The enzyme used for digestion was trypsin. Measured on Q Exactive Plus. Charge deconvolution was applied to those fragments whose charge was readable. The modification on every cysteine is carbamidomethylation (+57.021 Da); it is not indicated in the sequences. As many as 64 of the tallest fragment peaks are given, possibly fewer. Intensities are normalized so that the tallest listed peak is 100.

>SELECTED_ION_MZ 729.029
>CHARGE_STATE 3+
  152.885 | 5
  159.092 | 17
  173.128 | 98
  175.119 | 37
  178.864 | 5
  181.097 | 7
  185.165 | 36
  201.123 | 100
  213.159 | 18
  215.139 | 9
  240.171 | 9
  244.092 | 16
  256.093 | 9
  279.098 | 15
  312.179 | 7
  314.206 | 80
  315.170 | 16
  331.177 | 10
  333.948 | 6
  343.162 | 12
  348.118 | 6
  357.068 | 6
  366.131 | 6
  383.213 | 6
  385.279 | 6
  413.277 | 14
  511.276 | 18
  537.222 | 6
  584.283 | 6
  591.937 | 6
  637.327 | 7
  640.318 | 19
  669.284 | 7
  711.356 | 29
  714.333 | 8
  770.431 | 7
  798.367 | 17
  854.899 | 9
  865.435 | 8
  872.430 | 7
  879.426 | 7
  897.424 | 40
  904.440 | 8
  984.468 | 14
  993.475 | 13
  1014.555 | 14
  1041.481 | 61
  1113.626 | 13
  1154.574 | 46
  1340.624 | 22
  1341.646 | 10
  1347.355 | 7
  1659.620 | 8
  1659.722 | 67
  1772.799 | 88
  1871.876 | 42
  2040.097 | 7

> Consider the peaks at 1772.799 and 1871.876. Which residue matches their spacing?
A gap of 99.077 fits valine (V), residue mass 99.068.

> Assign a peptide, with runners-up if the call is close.
TVLVLGDM[Oxidation]GELGSWAEQAHR
Confidence in the match: near certain

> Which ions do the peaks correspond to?
201.12 b2 | 173.13 a2 | 1772.80 y16 | 314.21 b3 | 1659.72 y15 | 1041.48 y9 | 1154.57 y10 | 1871.88 y17 | 175.12 y1 | 185.17 internal VL-CO | 711.36 y6 | 640.32 y5 | 213.16 internal VL | 511.28 y4 | 159.09 imm W | 413.28 b4 | 984.47 y8 | 879.43 y7-H2O | 312.18 y2 | 383.21 y3 | 385.28 a4